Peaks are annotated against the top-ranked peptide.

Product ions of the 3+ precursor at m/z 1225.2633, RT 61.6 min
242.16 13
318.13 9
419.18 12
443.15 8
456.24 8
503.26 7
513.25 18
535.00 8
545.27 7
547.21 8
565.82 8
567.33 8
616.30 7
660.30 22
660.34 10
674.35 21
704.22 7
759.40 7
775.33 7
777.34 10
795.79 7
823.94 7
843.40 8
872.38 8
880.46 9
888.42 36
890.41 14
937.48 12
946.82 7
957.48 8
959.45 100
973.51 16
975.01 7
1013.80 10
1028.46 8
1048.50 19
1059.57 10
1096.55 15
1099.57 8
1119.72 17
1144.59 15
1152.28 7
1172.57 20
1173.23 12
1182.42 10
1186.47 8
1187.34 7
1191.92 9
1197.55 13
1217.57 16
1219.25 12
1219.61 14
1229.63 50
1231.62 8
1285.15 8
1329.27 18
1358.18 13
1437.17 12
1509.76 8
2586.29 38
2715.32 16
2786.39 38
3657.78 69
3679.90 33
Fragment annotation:
y11²⁺ 565.82
y18²⁺ 937.48
y24²⁺ 1229.63
y25 +Q 2586.29
y26 +E 2715.32
y26²⁺ 1358.18
y27 +A 2786.39
y33³⁺ 1173.23
b6 660.30
b7 +D 775.33
b8 +L 888.42
b9 +A 959.45
y25-NH3²⁺ 1285.15
b5-H2O 513.25
Rank 1: GVC(cam)TLEDLAEQGIDDLADIEGLTDEKAGALIMAAR
Match probability: 0.90
Modified residues: carbamidomethylation on C3
Molecular formula: C154H257N41O58S2
Error: -4.9 ppm
Intensity explained: 38%
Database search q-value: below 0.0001
Protein's organism: Escherichia coli
Precursor neutral mass: 3672.768 Da

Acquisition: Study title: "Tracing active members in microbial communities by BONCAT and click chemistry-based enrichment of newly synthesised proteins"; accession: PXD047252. The study covers Saccharomyces cerevisiae and Escherichia coli str. K-12 substr. W3110. Ball-mill lysis, acetone or methanol/chloroform protein extraction, click-chemistry biotin tagging, enrichment on amino acid-blocked streptavidin beads with DTT elution, FASP tryptic digestion; nanoLC timsTOF Pro in PASEF mode. Digestion protease: trypsin. Analysis was carried out on Bruker Daltonics timsTOF series.